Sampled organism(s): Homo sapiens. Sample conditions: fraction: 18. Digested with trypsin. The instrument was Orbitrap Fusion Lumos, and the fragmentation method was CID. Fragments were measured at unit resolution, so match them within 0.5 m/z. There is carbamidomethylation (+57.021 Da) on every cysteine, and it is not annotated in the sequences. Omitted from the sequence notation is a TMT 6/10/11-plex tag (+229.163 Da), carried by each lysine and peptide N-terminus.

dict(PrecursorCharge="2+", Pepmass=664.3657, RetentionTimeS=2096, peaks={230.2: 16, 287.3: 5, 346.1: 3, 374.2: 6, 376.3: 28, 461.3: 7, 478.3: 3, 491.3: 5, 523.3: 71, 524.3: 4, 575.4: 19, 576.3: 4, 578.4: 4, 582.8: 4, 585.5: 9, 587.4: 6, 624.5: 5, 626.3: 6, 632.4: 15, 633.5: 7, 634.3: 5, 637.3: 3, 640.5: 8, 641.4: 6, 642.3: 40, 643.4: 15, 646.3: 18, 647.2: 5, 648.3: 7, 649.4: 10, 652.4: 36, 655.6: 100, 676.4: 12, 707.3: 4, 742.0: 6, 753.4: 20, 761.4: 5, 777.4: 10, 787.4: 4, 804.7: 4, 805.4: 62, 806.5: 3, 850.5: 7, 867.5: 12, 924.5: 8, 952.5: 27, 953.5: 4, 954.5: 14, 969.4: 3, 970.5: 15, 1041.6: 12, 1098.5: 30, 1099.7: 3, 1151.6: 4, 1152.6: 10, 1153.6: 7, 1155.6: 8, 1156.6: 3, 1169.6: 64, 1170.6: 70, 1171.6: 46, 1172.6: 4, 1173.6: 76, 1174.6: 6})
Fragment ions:
- 287.3: b1
- 374.2: b2
- 376.3: y1
- 461.3: b3
- 523.3: y2
- 524.3: y2 isotope
- 575.4: b4
- 576.3: b4 isotope
- 652.4: y3
- 655.6: parent-H2O++
- 676.4: b5
- 753.4: y4
- 777.4: a6
- 787.4: b6-H2O
- 805.4: b6
- 806.5: b6 isotope
- 850.5: y5-NH3
- 867.5: y5
- 924.5: a7
- 952.5: b7
- 953.5: b7 isotope
- 954.5: y6
- 1041.6: y7
Sequence: GSSNTEFK, 99%
PTMs: only the fixed ones | Elemental formula: C52[13C]8H96N12[15N]2O19 | Mass error: -1.3 ppm | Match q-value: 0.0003 | Measured neutral mass: 1326.717 Da | Order not shown by the fragments: none